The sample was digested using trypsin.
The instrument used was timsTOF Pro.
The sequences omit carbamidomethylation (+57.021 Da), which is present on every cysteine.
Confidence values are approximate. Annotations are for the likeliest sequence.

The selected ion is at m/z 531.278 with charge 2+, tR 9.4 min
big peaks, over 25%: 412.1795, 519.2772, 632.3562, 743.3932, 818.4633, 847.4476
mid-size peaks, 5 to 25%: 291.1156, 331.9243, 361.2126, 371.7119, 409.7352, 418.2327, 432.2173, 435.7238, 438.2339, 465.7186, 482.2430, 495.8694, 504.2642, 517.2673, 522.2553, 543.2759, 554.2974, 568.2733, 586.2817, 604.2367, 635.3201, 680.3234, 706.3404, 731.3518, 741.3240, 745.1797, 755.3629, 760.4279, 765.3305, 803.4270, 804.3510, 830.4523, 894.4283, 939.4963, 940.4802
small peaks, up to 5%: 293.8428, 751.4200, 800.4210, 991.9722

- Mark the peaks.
  418.2327 [y4]; 519.2772 [y5]; 632.3562 [y6]; 760.4279 [y7]; 847.4476 [y8]; 543.2759 [b5]; 731.3518 [b7]; 743.3932 [y7-NH3]; 371.7119 [y7-H2O++]; 412.1795 [b4-H2O]

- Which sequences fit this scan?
  DVSQITSSPK
Chance of being right: 99%